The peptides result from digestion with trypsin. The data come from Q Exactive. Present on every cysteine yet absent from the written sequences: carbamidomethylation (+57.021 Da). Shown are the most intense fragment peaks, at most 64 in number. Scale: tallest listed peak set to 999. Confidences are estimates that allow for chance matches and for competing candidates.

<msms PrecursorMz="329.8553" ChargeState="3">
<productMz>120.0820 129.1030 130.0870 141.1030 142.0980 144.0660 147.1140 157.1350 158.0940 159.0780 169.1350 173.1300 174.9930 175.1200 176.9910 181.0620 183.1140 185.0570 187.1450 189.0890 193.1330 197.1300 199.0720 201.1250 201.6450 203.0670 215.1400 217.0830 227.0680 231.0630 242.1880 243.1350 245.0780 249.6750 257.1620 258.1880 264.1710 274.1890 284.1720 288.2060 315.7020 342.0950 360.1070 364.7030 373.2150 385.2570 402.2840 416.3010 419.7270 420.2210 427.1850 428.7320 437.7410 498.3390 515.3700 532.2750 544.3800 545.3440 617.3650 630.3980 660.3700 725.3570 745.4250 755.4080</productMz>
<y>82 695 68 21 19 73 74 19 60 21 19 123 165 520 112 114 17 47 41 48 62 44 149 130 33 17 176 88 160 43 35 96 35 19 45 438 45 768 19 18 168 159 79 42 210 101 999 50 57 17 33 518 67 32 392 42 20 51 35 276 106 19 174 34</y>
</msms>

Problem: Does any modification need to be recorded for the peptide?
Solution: No, none.

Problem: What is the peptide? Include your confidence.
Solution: IEDDLKVR
Certainty: 99%
Could also be: none

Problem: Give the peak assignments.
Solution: 402.2840 y(3), 274.1890 y(2), 175.1200 y(1), 428.7320 y(7)-H2O 2+, 258.1880 y(4) 2+, 515.3700 y(4), 630.3980 y(5), 373.2150 y(6) 2+, 215.1400 a(2), 745.4250 y(6), 315.7020 y(5) 2+, 227.0680 int(ED-H2O), 342.0950 int(EDD-H2O), 385.2570 y(3)-NH3, 243.1350 b(2), 217.0830 int(ED-CO), 360.1070 int(EDD), 437.7410 y(7) 2+, 193.1330 y(3)-NH3 2+, 158.0940 y(1)-NH3, 257.1620 y(2)-NH3, 231.0630 int(DD), 364.7030 y(6)-NH3 2+, 242.1880 int(LK), 245.0780 int(ED), 201.6450 y(3) 2+, 498.3390 y(4)-NH3, 249.6750 y(4)-NH3 2+, 203.0670 int(DD-CO)